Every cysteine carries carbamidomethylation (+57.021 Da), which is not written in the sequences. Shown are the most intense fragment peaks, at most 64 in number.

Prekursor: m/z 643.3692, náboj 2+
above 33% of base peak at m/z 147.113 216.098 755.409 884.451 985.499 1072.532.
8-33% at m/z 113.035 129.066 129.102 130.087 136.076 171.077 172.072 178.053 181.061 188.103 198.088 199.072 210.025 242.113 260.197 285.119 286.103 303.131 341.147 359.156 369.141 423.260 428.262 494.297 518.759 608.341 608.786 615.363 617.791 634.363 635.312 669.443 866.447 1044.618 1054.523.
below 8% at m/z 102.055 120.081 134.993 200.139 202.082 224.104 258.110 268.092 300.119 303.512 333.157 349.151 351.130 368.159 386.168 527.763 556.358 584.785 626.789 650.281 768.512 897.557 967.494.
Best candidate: (+42.01)-AQFEVIKPGVR (prob. 0.30); alternatively anything else (prob. 0.70)
Marked peaks:
m/z 102.055: immonium E
m/z 120.081: immonium F
m/z 224.104: b2-H2O
m/z 242.113: b2
m/z 428.262: y4
m/z 556.358: y5
m/z 634.363: prec-H2O 2+
m/z 669.443: y6
m/z 768.512: y7
m/z 897.557: y8
m/z 1044.618: y9

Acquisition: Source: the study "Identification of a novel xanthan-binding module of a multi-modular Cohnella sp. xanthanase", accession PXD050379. Origin (species): Cohnella sp. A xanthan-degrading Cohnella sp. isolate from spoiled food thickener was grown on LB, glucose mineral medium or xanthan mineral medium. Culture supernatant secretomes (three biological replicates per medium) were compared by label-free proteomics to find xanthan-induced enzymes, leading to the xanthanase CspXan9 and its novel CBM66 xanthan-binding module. Sample details: strain: 56 VKM B-36720; genome: JAZDQE000000000; material: culture supernatant (secretome); extract: in-gel tryptic digest. Digestion was done with trypsin. MS2 spectra: HCD, acquired on Q Exactive HF.